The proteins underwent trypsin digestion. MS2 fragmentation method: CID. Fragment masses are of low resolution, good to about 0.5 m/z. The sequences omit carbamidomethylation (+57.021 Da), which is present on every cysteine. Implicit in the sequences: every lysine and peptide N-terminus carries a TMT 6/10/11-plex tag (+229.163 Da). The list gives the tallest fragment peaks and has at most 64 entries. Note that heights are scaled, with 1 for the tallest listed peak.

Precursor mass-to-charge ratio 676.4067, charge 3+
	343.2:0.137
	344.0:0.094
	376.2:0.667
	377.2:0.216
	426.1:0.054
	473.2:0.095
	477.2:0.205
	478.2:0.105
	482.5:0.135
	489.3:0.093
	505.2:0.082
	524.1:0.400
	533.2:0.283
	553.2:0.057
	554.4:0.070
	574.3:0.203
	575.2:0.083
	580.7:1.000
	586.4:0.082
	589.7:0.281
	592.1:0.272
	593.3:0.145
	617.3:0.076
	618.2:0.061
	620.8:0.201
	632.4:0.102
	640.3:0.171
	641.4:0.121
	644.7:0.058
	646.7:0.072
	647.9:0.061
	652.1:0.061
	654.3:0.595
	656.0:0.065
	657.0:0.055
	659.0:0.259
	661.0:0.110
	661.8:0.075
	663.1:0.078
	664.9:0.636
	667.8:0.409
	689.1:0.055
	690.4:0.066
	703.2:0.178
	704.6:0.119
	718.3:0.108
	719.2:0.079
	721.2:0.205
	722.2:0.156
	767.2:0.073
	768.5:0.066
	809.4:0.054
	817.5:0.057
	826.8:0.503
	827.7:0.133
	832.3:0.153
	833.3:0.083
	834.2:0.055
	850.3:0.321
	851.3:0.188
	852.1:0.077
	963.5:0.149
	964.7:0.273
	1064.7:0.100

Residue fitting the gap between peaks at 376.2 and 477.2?
The spacing comes out at 101.0. That corresponds to threonine (T), residue mass 101.0.

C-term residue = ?
K, lysine.

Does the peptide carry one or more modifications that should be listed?
No reportable modification.

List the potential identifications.
LPLSPIITLEEDTK [99%]

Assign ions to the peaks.
343.2	b1
376.2	y1
377.2	y1 13C
477.2	y2
482.5	b7²⁺ or y6²⁺
533.2	y7²⁺ or b8²⁺
553.2	b3
574.3	y3-H2O
575.2	y3-H2O 13C
589.7	b9²⁺ or y8²⁺
592.1	y3
640.3	b4
654.3	b10²⁺
703.2	y4-H2O
718.3	b11²⁺
721.2	y4
817.5	b13-H2O²⁺
826.8	b13²⁺
850.3	y5
851.3	y5 13C
963.5	b7 or y6
1064.7	b8 or y7

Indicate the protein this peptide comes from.
NHS-like protein 2 (NHSL2, Q5HYW2), residues 1031 to 1044.

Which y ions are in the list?
y1, y2, y3, y4 and y5.